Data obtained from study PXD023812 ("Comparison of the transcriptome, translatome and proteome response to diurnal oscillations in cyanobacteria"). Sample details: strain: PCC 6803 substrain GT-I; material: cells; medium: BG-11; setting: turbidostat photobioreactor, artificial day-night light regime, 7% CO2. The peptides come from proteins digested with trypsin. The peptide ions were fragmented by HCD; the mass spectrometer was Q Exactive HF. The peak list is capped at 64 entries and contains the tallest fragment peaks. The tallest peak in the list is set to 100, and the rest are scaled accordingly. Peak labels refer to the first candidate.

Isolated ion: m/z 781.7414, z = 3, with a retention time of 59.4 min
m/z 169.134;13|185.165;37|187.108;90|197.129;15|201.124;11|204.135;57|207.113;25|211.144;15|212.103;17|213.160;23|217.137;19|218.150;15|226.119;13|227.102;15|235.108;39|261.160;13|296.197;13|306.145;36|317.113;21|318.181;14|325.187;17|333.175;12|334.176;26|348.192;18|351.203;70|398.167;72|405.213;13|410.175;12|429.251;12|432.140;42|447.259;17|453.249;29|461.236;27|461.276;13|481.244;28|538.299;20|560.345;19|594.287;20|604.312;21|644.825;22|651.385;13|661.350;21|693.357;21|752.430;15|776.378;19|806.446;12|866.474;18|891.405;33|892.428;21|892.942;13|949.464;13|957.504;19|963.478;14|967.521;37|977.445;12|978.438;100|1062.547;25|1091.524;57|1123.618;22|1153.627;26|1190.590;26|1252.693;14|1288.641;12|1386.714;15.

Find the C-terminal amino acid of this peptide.
Lysine, symbol K.

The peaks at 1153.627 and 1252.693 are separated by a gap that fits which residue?
Measured gap 99.066 versus residue mass 99.068: a match to valine (V).

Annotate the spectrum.
ion	m/z
y10	978.438
int PQGD	398.167
y11	1091.524
a2	185.165
y9	891.405
y5	461.236
y12	1190.590
b11	1153.627
int VSF	334.176
b2	213.160
y7	661.350
int PQGDPV	594.287
b9	957.504
y8	776.378
b5	560.345
int SFL	348.192
b4	447.259
y14	1386.714
y2	218.150
b12	1252.693
int PVV	296.197
b4-18	429.251
y3	333.175
y2-17	201.124

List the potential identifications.
LVSFLPQGDPVVISDDSLGAN[Deamidated]AK (0.99)